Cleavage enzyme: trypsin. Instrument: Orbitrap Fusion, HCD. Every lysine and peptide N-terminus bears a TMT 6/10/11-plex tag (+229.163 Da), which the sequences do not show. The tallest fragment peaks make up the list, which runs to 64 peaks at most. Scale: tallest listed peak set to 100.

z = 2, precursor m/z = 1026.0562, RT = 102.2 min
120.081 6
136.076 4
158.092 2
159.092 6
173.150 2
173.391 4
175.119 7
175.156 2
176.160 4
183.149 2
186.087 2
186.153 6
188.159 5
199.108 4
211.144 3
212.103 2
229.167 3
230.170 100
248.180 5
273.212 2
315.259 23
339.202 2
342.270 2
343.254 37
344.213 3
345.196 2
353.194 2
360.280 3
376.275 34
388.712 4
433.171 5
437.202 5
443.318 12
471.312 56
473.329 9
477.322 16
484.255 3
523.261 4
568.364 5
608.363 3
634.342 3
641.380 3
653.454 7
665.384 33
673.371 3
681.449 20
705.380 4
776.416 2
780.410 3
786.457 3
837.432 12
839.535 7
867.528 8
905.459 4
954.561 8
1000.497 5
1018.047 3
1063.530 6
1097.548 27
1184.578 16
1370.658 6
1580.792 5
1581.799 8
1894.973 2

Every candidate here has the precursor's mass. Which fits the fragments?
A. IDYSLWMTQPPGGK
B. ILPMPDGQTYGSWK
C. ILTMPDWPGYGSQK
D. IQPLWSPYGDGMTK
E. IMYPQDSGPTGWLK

Result: D, IQPLWSPYGDGMTK. The b and y ions that match come to 2 for A, 2 for B, 2 for C, 17 for D and 2 for E.

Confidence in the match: high
Fragment ions: 136.076 = imm(Y); 159.092 = imm(W); 183.149 = int. PL-CO; 211.144 = int. PL; 230.170 = whole tag; 315.259 = a1+; 339.202 = int. QPL; 343.254 = b1+; 376.275 = y1+; 433.171 = int. PYGD; 443.318 = a2+; 471.312 = b2+; 477.322 = y2+; 484.255 = int. PLWS; 568.364 = b3+; 608.363 = y3+; 653.454 = a4+; 665.384 = y4+; 681.449 = b4+; 780.410 = y5+; 837.432 = y6+; 839.535 = a5+; 867.528 = b5+; 954.561 = b6+; 1000.497 = y7+; 1097.548 = y8+; 1184.578 = y9+; 1370.658 = y10+; 1580.792 = y12+; 1581.799 = y12+ M+1